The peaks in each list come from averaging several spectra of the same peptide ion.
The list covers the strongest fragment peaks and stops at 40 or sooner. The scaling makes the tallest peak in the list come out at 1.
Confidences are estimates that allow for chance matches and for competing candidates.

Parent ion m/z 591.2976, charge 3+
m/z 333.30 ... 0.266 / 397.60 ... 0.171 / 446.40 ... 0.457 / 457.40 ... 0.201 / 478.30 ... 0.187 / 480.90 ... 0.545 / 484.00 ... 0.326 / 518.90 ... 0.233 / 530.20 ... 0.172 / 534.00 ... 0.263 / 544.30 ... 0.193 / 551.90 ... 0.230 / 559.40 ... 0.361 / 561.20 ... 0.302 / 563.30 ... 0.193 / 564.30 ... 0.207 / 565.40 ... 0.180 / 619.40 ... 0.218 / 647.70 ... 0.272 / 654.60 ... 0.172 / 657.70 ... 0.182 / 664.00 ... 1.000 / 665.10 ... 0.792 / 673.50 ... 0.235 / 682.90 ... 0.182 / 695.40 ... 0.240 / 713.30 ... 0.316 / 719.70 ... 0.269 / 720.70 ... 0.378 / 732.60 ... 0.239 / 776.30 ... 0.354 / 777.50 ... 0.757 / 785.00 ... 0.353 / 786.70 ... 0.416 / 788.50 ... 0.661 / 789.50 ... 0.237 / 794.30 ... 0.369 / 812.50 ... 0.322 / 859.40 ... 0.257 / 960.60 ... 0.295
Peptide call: SLYM(ox)TTVTADNILEGK (0.99)
Modifications: oxidation on M4; Elemental formula: C76H126N18O28S; Source protein: Galactofuranose-binding protein YtfQ (ytfQ, P39325); Organism: Escherichia coli; Stretches of unproven order: S1-L2, Y3-T6, G15-K16
Ion assignments:
664.00 → b12(2+)
788.50 → y7
480.90 → y9(2+)
446.40 → y4
786.70 → y14(2+)
720.70 → b13(2+)
559.40 → y5
785.00 → b14(2+)
484.00 → b9-H2O(2+)
812.50 → b7
713.30 → b6
960.60 → y9
333.30 → y3
859.40 → y8
695.40 → b6-H2O
789.50 → y7 isotope
673.50 → y6
457.40 → b8(2+)

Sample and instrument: The sample was taken from Escherichia coli. These are CID spectra. Expect fragment mass errors of up to 0.5 m/z.